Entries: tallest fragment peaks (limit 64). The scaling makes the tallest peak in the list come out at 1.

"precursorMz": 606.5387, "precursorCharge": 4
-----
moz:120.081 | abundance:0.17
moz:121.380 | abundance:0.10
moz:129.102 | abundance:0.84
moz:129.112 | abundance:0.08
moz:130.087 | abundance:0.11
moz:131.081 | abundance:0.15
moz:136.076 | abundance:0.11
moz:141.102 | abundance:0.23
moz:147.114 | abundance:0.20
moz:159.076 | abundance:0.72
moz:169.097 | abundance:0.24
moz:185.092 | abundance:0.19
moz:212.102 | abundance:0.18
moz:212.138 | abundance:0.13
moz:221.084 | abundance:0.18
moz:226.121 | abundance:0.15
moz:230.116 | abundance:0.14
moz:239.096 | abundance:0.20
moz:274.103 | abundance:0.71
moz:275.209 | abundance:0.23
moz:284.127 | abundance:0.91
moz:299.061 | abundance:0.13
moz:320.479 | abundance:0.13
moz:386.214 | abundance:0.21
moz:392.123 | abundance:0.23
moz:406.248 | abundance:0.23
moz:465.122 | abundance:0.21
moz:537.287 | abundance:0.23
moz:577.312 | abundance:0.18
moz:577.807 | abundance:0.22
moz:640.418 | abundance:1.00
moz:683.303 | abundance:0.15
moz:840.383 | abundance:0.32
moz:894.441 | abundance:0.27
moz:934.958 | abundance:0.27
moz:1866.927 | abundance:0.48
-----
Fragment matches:
| m/z | ion |
|---|---|
| 129.10 | y1-H2O |
| 130.09 | y1-NH3 |
| 131.08 | a2 |
| 147.11 | y1 |
| 159.08 | b2 |
| 274.10 | b3 |
| 275.21 | y2 |
| 406.25 | y3 |
| 537.29 | y4 |
| 894.44 | y7 |
| 1866.93 | y16 |
Peptide matches: {"TGDPADPNTQHGPQIDELMMKK": "90%"}
Modified residues: none | Theoretical neutral mass: 2422.1257 Da | Bonds covered: 8 of 21 | Observed mass: 2422.126 Da | Order taken from the database: T1-G2, P4-D6, P7-I15, D16-L18

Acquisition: Species in the dataset: Spodoptera frugiperda and Trichoplusia ni. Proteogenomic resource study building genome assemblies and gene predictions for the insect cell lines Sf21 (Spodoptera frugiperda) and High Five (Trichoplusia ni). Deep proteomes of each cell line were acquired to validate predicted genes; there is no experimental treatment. Conditions of this sample: strain: High Five; material: cells; extract: tryptic peptides, high pH reversed-phase prefractionated; method: MaxQuant Andromeda peak list, HCD FTMS. Protein digestion was performed with trypsin. The software merged each recognised isotope cluster into one peak at charge 1.